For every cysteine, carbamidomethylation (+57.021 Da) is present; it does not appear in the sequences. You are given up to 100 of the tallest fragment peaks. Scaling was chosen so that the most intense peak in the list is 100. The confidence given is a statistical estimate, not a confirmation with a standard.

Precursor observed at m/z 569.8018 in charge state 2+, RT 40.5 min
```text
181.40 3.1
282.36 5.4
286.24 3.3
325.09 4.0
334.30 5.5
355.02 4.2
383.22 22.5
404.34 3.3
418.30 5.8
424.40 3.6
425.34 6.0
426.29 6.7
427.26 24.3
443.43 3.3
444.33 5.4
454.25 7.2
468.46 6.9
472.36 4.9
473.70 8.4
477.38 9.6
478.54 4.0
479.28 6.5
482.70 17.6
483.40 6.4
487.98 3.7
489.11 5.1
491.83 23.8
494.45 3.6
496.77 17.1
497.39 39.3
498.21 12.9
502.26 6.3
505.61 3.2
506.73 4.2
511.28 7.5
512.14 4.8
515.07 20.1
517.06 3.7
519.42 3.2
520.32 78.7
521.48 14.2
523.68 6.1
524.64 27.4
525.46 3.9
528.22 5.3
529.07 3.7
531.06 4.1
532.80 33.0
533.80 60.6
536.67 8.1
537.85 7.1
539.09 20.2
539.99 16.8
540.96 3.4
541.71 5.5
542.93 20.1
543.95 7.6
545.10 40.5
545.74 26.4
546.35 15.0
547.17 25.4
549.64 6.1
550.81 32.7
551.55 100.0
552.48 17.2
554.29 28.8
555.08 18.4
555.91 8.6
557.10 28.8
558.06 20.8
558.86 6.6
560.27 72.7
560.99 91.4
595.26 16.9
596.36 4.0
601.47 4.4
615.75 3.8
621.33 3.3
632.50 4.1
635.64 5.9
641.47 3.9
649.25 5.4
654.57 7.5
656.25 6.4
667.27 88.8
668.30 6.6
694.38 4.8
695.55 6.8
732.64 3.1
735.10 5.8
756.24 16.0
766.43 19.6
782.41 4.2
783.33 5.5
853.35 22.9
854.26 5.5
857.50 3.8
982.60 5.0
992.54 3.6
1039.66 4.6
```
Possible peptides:
#1 VGESVFHTTR[+6.0201], probability 0.99
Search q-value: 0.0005 | Protein: NADH dehydrogenase [ubiquinone] 1 alpha subcomplex subunit 13 (Ndufa13, Q9ERS2) | Location: 106-115 | Taxon: Mus musculus | Precursor neutral mass: 1137.589 Da | Order taken from the database: V1-G2, T9-R10
Assignments: 286.24 is b3; 383.22 is y3; 427.26 is y7++; 454.25 is b5-H2O; 472.36 is b5; 482.70 is y8-H2O++; 491.83 is y8++; 502.26 is y4-H2O; 520.32 is y4; 521.48 is y4 M+1; 560.99 is parent-H2O++; 667.27 is y5; 668.30 is y5 M+1; 756.24 is b7; 766.43 is y6; 853.35 is y7; 854.26 is y7 M+1; 857.50 is b8

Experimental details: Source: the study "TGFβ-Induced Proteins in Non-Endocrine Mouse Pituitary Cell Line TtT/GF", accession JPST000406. The sample was taken from Mus musculus. Sample details: strain: TtT/GF; material: cultured cells; silac mix: vehicle (light) and TGFβ (heavy); fraction: fraction 16. The digesting enzyme was trypsin. Acquisition was done on LTQ Orbitrap. MS2 resolution: low (0.5 m/z tolerance).